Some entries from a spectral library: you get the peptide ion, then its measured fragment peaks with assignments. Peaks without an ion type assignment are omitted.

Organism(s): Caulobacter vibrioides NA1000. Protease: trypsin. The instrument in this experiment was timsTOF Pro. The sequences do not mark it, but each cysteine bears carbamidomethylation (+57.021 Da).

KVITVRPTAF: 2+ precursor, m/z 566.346
323.241 4 b3-H2O
324.227 4 b3-NH3
424.292 6 b4-H2O
435.220 4 y4
502.300 3 y9^2
557.832 13 precursor-NH3^2
591.320 12 y5
680.447 6 b6-NH3
690.395 13 y6
791.440 66 y7
904.522 100 y8
966.609 9 b9
1003.590 48 y9
Match probability: 99%

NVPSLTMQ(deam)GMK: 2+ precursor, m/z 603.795
201.124 1 internal SL
278.157 1 y2
335.178 2 y3
595.254 6 y5
696.304 5 y6
809.393 4 y7
896.420 7 y8
993.474 100 y9
Match probability: 95%

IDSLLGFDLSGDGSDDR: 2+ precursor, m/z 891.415
298.140 20 b3-H2O
314.205 9 internal SLL
316.147 36 b3
411.225 11 b4-H2O
429.231 41 b4
542.318 43 b5
549.221 46 y5
581.325 15 b6-H2O
677.302 9 y13^2
721.278 30 y7
728.400 13 b7-H2O
808.311 24 y8
843.441 14 b8-H2O
861.443 17 b8
882.905 9 precursor-NH3^2
921.385 28 y9
1036.400 36 y10
1183.492 9 y11
1233.594 9 b12
1240.512 100 y12
1353.587 12 y13
1781.818 82 precursor
Match probability: 99%